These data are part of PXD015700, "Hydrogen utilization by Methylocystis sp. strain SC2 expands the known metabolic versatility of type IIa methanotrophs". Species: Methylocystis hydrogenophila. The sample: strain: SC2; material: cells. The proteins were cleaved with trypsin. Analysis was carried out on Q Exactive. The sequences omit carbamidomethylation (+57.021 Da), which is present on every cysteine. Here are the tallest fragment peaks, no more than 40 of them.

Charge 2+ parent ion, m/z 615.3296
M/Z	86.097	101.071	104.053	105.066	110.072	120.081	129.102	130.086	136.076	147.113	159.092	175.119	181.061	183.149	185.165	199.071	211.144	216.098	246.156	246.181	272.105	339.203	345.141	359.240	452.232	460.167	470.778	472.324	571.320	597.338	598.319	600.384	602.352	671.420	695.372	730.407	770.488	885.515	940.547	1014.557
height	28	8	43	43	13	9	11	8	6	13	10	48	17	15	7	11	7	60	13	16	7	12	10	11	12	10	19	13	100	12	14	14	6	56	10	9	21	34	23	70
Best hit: SQEDVAQLLAR
Estimated confidence: 99%
Modifications: none
Share of listed intensity explained: 48%
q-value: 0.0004
Residues the ladder does not order: S1-Q2
Marked peaks: Imm-L/I 86.097, Imm-Q 101.071, y1 175.119, b2-NH3 199.071, b2 216.098, y2 246.156, b3 345.141, y3 359.240, b4 460.167, y4 472.324, y5 600.384, y6 671.420, y7 770.488, y8 885.515, y9 1014.557